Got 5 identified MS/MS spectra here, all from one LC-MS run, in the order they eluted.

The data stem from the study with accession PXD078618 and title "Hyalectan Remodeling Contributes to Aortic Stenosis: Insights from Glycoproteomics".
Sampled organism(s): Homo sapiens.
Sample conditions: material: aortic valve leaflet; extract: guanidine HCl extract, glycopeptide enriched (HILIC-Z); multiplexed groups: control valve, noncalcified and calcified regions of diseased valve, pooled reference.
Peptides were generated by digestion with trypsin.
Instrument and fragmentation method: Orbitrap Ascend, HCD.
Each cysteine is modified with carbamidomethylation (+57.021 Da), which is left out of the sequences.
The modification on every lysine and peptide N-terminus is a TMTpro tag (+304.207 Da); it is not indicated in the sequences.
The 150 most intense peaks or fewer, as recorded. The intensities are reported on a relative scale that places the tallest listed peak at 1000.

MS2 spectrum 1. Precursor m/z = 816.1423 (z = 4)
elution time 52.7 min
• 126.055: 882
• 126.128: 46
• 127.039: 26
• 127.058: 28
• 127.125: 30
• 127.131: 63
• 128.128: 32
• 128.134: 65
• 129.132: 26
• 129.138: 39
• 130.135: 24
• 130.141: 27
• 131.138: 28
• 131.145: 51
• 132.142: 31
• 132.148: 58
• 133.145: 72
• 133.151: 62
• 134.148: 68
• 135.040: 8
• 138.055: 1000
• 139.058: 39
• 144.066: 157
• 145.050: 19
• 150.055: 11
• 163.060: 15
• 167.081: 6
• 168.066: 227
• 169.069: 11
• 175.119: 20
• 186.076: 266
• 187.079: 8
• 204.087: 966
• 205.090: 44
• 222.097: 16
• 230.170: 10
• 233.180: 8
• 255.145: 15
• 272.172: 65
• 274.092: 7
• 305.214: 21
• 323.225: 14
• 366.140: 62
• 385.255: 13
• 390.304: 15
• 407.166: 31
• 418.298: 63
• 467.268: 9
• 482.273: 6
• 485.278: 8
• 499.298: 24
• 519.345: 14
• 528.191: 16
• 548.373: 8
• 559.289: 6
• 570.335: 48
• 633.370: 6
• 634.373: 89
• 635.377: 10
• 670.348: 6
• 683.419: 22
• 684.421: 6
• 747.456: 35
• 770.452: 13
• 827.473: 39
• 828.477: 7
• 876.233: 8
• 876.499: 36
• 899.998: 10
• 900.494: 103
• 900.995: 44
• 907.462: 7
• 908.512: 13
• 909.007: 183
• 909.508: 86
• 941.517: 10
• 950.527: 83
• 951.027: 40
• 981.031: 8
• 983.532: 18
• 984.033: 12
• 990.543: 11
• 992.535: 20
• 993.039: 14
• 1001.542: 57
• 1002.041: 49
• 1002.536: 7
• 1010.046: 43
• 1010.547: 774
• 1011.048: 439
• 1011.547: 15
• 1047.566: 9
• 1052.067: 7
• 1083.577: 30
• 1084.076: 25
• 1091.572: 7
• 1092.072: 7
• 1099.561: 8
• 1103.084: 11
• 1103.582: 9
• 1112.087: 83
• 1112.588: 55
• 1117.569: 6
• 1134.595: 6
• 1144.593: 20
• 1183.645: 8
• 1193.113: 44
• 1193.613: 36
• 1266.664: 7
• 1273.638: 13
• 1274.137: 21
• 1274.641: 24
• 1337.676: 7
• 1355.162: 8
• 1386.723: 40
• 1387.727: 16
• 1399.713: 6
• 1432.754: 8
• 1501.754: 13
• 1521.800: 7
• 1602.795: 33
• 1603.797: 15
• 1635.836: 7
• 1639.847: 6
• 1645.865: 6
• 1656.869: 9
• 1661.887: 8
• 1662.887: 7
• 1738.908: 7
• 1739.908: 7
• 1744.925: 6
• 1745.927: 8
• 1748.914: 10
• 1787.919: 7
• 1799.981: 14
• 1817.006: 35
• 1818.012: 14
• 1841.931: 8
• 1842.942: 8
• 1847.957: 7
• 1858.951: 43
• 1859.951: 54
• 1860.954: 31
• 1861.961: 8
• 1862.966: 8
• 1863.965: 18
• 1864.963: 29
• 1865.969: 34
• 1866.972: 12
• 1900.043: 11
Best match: ITDIEN[Glycan:HexNAc4Hex3Fuc1]GSLANIPR - probable, 90%
Molecular formula: C128[13C]7H226N24[15N]2O65
Organism: Homo sapiens
Assignments:
126.128,tag reporter
127.125,tag reporter
127.131,tag reporter
128.128,tag reporter
128.134,tag reporter
129.132,tag reporter
129.138,tag reporter
130.135,tag reporter
130.141,tag reporter
131.138,tag reporter
131.145,tag reporter
132.142,tag reporter
132.148,tag reporter
133.145,tag reporter
133.151,tag reporter
134.148,tag reporter
138.055,ox HexNAc fragment
139.058,ox HexNAc fragment M+1
144.066,ox HexNAc fragment
168.066,ox HexNAc-2H2O
169.069,ox HexNAc-2H2O M+1
175.119,y1
186.076,ox HexNAc-H2O
187.079,ox HexNAc-H2O M+1
204.087,ox HexNAc
205.090,ox HexNAc M+1
255.145,y2-17
272.172,y2
305.214,whole tag
366.140,ox HexHexNAc
385.255,y3
390.304,a1
418.298,b1
499.298,y4
519.345,b2
528.191,ox Hex2HexNAc
570.335,y5
634.373,b3
635.377,b3 M+1
683.419,y6
684.421,y6 M+1
747.456,b4
770.452,y7
827.473,y8
828.477,y8 M+1
876.499,b5
909.007,Y0^2+
909.508,Y0^2+ M+1
941.517,y9
990.543,b6
1010.547,Y1^2+
1011.048,Y1^2+ M+1
1011.547,Y1^2+ M+2
1083.577,Y1+Fuc^2+
1084.076,Y1+Fuc^2+ M+1
1112.087,Y2^2+
1112.588,Y2^2+ M+1
1193.113,Y3^2+
1193.613,Y3^2+ M+1
1817.006,Y0
1818.012,Y0 M+1

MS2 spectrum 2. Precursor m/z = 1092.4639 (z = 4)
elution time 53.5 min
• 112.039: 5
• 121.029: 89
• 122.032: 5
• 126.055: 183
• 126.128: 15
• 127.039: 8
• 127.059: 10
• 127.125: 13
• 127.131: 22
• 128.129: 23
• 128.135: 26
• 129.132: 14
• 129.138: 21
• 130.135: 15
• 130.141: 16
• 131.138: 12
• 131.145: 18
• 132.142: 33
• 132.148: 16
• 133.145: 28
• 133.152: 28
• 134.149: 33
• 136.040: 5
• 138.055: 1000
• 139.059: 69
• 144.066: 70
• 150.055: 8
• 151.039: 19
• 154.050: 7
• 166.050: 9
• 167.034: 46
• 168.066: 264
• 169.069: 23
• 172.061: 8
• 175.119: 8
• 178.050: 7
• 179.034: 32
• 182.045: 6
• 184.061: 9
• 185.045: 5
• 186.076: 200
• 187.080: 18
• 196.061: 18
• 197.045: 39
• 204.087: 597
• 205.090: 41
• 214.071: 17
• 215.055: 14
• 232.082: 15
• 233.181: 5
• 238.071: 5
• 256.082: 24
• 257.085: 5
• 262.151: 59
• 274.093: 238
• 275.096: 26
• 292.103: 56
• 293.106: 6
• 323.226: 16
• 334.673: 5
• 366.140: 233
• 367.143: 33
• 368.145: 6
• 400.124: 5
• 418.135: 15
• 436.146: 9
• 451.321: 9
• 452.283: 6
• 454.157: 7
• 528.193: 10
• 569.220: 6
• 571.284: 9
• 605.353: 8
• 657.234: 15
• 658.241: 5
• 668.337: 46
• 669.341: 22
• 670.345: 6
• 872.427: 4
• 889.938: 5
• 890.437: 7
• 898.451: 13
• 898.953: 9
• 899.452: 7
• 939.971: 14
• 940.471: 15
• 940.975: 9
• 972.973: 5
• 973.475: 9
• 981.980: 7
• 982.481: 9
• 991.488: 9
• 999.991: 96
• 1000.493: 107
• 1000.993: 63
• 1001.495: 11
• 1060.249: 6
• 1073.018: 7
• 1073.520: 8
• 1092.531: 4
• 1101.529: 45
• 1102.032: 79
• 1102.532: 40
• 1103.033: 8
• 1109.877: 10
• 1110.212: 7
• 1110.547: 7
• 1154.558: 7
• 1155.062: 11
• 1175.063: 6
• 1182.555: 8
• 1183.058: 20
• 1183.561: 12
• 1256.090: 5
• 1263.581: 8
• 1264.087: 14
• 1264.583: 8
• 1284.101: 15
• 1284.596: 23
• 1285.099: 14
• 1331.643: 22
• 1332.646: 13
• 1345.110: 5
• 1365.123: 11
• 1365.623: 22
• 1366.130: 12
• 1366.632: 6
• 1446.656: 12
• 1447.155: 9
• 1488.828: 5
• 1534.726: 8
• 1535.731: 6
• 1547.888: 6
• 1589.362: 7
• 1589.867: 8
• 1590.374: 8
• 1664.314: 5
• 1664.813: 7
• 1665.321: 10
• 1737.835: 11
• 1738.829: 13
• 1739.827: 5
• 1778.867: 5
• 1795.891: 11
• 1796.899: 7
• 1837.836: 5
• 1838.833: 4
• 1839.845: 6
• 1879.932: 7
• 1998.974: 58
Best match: FENQTGFPPPDSR with an N-glycan of about 2571 Da, composition not settled - probable, 90%
Assignments:
126.128,tag reporter
127.125,tag reporter
127.131,tag reporter
128.129,tag reporter
128.135,tag reporter
129.132,tag reporter
129.138,tag reporter
130.135,tag reporter
130.141,tag reporter
131.138,tag reporter
131.145,tag reporter
132.142,tag reporter
132.148,tag reporter
133.145,tag reporter
133.152,tag reporter
134.149,tag reporter
138.055,ox HexNAc fragment
139.059,ox HexNAc fragment M+1
144.066,ox HexNAc fragment
168.066,ox HexNAc-2H2O
169.069,ox HexNAc-2H2O M+1
186.076,ox HexNAc-H2O
187.080,ox HexNAc-H2O M+1
204.087,ox HexNAc
205.090,ox HexNAc M+1
262.151,y2
274.093,ox NeuAc-H2O
275.096,ox NeuAc-H2O M+1
292.103,ox NeuAc
293.106,ox NeuAc M+1
366.140,ox HexHexNAc
367.143,ox HexHexNAc M+1
368.145,ox HexHexNAc M+2
657.234,ox HexHexNAcNeuAc
658.241,ox HexHexNAcNeuAc M+1
668.337,y6
669.341,y6 M+1
670.345,y6 M+2
898.451,Y0^2+
898.953,Y0^2+ M+1
899.452,Y0^2+ M+2
999.991,Y1^2+
1000.493,Y1^2+ M+1
1000.993,Y1^2+ M+2
1001.495,Y1^2+ M+3
1101.529,y10
1102.532,y10 M+1
1795.891,Y0
1796.899,Y0 M+1
1998.974,Y1

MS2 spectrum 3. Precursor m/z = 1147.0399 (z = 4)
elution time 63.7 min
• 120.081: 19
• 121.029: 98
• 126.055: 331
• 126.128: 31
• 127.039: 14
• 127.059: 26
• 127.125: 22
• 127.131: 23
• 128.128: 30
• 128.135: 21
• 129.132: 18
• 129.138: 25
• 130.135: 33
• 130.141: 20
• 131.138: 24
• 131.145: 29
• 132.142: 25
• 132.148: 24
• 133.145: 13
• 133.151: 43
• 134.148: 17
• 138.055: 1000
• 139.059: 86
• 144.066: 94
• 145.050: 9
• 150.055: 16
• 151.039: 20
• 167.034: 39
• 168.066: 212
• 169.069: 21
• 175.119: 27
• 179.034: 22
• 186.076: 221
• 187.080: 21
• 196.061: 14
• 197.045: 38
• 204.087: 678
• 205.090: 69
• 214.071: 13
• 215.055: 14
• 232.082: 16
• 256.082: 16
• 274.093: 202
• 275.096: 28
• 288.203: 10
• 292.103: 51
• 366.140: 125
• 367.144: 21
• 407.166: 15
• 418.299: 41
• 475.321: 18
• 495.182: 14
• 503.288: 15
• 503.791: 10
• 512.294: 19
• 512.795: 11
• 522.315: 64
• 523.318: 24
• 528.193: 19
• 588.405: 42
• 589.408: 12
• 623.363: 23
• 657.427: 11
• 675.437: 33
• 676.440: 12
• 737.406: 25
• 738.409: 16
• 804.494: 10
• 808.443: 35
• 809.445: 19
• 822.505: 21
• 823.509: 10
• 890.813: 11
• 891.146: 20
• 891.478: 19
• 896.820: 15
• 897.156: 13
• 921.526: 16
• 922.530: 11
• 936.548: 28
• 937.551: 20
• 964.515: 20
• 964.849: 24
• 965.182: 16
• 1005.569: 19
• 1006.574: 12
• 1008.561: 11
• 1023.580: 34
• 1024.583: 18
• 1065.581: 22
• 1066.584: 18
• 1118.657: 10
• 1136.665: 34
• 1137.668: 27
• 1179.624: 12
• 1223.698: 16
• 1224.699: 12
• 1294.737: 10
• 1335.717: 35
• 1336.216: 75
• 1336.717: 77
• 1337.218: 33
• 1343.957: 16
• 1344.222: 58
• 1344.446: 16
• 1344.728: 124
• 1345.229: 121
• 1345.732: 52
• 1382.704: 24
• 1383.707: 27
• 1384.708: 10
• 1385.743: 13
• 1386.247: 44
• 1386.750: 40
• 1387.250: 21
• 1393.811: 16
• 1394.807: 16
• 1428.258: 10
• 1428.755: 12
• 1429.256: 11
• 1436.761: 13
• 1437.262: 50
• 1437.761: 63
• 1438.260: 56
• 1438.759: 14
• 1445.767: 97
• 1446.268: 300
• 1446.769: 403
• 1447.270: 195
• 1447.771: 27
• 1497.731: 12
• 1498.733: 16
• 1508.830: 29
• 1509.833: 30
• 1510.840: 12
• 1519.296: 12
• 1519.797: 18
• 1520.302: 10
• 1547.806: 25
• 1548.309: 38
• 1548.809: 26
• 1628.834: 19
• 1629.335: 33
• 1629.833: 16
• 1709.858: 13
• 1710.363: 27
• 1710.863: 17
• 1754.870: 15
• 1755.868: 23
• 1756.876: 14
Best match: LGLSFNSISAVDNGSLANTPHLR with an N-glycan of about 1898 Da, composition not settled - probable, 90%
Assignments:
120.081,imm(F)
126.128,tag reporter
127.125,tag reporter
127.131,tag reporter
128.128,tag reporter
128.135,tag reporter
129.132,tag reporter
129.138,tag reporter
130.135,tag reporter
130.141,tag reporter
131.138,tag reporter
131.145,tag reporter
132.142,tag reporter
132.148,tag reporter
133.145,tag reporter
133.151,tag reporter
134.148,tag reporter
138.055,ox HexNAc fragment
139.059,ox HexNAc fragment M+1
144.066,ox HexNAc fragment
168.066,ox HexNAc-2H2O
169.069,ox HexNAc-2H2O M+1
175.119,y1
186.076,ox HexNAc-H2O
187.080,ox HexNAc-H2O M+1
204.087,ox HexNAc
205.090,ox HexNAc M+1
274.093,ox NeuAc-H2O
275.096,ox NeuAc-H2O M+1
288.203,y2
292.103,ox NeuAc
366.140,ox HexHexNAc
367.144,ox HexHexNAc M+1
418.299,b1
475.321,b2
522.315,y4
523.318,y4 M+1
528.193,ox Hex2HexNAc
588.405,b3
589.408,b3 M+1
623.363,y5
657.427,b4-18
675.437,b4
676.440,b4 M+1
737.406,y6
738.409,y6 M+1
808.443,y7
809.445,y7 M+1
822.505,b5
823.509,b5 M+1
921.526,y8
922.530,y8 M+1
936.548,b6
937.551,b6 M+1
1005.569,b7-18
1006.574,b7-18 M+1
1008.561,y9
1023.580,b7
1024.583,b7 M+1
1065.581,y10
1066.584,y10 M+1
1118.657,b8-18
1136.665,b8
1137.668,b8 M+1
1179.624,y11
1223.698,b9
1224.699,b9 M+1
1294.737,b10
1344.222,Y0^2+
1344.728,Y0^2+ M+1
1345.229,Y0^2+ M+2
1345.732,Y0^2+ M+3
1393.811,b11
1394.807,b11 M+1
1445.767,Y1^2+
1446.268,Y1^2+ M+1
1446.769,Y1^2+ M+2
1447.270,Y1^2+ M+3
1508.830,b12
1509.833,b12 M+1
1510.840,b12 M+2

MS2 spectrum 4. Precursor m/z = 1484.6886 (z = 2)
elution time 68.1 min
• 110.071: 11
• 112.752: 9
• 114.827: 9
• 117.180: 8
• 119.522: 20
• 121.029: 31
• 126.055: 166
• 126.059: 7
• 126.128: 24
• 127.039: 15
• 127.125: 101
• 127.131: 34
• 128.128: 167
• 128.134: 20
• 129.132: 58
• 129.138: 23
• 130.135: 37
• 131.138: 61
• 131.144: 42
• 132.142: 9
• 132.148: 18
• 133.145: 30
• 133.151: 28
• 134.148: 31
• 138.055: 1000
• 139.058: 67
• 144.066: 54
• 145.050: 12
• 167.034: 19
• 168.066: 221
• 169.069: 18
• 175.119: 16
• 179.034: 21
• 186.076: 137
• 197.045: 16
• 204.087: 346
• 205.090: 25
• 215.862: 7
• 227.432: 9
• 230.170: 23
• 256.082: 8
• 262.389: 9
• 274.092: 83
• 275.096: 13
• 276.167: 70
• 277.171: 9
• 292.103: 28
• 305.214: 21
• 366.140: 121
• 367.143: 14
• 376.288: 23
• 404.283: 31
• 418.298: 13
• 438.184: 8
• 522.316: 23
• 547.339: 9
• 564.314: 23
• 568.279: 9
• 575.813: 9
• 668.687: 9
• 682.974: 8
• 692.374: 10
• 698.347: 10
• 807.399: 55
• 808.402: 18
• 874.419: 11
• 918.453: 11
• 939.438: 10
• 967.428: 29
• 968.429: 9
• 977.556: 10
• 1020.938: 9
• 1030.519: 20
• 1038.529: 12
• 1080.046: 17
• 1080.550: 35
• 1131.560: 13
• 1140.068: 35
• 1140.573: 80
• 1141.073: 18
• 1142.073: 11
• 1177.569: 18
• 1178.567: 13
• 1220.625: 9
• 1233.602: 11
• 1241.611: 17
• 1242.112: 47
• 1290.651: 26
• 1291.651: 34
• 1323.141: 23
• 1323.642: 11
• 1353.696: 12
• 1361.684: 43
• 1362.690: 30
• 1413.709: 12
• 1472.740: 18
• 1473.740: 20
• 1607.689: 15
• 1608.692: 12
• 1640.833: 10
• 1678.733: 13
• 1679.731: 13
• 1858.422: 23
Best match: VCQDCPLLAPLNDTR carrying about 892 Da of N-glycan of unsettled composition - probable, 90%
Assignments:
126.128,tag reporter
127.125,tag reporter
127.131,tag reporter
128.128,tag reporter
128.134,tag reporter
129.132,tag reporter
129.138,tag reporter
130.135,tag reporter
131.138,tag reporter
131.144,tag reporter
132.142,tag reporter
132.148,tag reporter
133.145,tag reporter
133.151,tag reporter
134.148,tag reporter
138.055,ox HexNAc fragment
139.058,ox HexNAc fragment M+1
144.066,ox HexNAc fragment
168.066,ox HexNAc-2H2O
169.069,ox HexNAc-2H2O M+1
175.119,y1
186.076,ox HexNAc-H2O
204.087,ox HexNAc
205.090,ox HexNAc M+1
276.167,y2
277.171,y2 M+1
305.214,whole tag
366.140,ox HexHexNAc
367.143,ox HexHexNAc M+1
376.288,a1
404.283,b1
564.314,b2
807.399,b4
808.402,b4 M+1
939.438,a5
967.428,b5
968.429,b5 M+1
1038.529,Y0^2+
1140.068,Y1^2+
1140.573,Y1^2+ M+1
1141.073,Y1^2+ M+2
1177.569,b7
1178.567,b7 M+1
1241.611,Y2^2+
1242.112,Y2^2+ M+1
1290.651,b8
1291.651,b8 M+1
1361.684,b9
1362.690,b9 M+1

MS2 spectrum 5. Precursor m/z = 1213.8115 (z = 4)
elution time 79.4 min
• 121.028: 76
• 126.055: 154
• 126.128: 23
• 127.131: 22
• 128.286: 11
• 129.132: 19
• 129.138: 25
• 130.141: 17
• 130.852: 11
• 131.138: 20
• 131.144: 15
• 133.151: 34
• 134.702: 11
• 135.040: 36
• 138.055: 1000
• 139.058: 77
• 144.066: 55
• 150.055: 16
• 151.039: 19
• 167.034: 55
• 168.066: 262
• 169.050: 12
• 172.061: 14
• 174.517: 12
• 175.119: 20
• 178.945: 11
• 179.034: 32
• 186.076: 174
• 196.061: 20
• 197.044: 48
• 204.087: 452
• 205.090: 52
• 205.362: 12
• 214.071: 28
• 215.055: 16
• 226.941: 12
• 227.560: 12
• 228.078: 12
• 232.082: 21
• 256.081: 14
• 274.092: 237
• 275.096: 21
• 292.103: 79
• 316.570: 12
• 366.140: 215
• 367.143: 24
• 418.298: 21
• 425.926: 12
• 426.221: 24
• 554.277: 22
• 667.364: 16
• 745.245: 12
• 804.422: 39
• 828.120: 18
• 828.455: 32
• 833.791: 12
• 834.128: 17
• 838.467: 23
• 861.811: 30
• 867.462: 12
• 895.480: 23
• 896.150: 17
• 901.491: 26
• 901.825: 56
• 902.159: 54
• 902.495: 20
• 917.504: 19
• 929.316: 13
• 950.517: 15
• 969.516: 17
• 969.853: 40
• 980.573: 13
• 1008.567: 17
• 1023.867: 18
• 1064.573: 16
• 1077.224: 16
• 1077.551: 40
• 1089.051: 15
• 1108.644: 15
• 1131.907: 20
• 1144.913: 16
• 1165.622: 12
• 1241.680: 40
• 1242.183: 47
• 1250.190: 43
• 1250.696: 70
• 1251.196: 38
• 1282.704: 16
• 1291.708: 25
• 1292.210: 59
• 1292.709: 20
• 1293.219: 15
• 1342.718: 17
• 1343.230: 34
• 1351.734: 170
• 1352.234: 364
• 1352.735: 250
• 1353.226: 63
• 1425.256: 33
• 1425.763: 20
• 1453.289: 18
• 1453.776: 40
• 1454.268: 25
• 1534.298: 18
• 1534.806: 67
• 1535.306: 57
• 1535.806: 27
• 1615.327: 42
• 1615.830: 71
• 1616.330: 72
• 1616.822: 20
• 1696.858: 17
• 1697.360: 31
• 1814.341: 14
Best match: LGSFEGLVNLTFIHLQHNR, glycosylated (about 2353 Da of glycan, composition uncertain) - probable, 90%
Assignments:
126.128,tag reporter
127.131,tag reporter
129.132,tag reporter
129.138,tag reporter
130.141,tag reporter
131.138,tag reporter
131.144,tag reporter
133.151,tag reporter
138.055,ox HexNAc fragment
139.058,ox HexNAc fragment M+1
144.066,ox HexNAc fragment
168.066,ox HexNAc-2H2O
175.119,y1
186.076,ox HexNAc-H2O
204.087,ox HexNAc
205.090,ox HexNAc M+1
366.140,ox HexHexNAc
367.143,ox HexHexNAc M+1
418.298,b1
426.221,y3
554.277,y4
667.364,y5
804.422,y6
833.791,Y0^3+
834.128,Y0^3+ M+1
838.467,b5
895.480,b6
901.491,Y1^3+
901.825,Y1^3+ M+1
902.159,Y1^3+ M+2
902.495,Y1^3+ M+3
917.504,y7
969.516,y16^2+
980.573,a7
1008.567,b7
1064.573,y8
1077.224,Y4^3+
1077.551,Y4^3+ M+1
1165.622,y9
1250.190,Y0^2+
1250.696,Y0^2+ M+1
1251.196,Y0^2+ M+2
1351.734,Y1^2+
1352.234,Y1^2+ M+1
1352.735,Y1^2+ M+2
1353.226,Y1^2+ M+3
1534.298,Y3^2+
1615.327,Y4^2+
1615.830,Y4^2+ M+1
1616.330,Y4^2+ M+2
1616.822,Y4^2+ M+3